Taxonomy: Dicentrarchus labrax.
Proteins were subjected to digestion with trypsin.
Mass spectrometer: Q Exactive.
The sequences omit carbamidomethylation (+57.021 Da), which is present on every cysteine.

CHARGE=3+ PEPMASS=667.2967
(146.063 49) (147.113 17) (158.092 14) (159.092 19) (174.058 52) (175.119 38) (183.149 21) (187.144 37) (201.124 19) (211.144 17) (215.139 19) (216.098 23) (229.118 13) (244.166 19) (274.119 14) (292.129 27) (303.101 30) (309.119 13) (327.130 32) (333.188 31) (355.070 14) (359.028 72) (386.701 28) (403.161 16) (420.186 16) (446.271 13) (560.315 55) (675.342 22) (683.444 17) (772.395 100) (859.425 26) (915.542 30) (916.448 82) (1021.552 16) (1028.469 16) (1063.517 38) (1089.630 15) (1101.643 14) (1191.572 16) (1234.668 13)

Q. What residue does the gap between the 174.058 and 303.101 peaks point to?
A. Subtraction gives 129.043, which matches the residue mass of glutamate (E) (129.043).

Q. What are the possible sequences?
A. [Acetyl]-MESQYQQFGSPDNISAR 0.99

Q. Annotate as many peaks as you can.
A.
mz,ion
772.40,y7
916.45,y9
560.32,y5
174.06,b1
146.06,a1
175.12,y1
1063.52,y10
327.13,internal PDN
333.19,y3
303.10,b2
386.70,y7²⁺
292.13,internal QY
859.43,y8
216.10,internal SQ
675.34,y6
201.12,internal IS
1191.57,y11
420.19,internal QYQ
158.09,y1-NH3
446.27,y4

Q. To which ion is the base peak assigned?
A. m/z 772.395, ion y7, the last 7 residues (PDNISAR), charge 1+.

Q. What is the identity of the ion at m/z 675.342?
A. mz=675.342; ion=y6; description=the last 6 residues (DNISAR), charge 1+

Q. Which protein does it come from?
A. Asialoglycoprotein receptor-like 1 (asgrl1, A0A8C4EYC9), residues 1 to 17.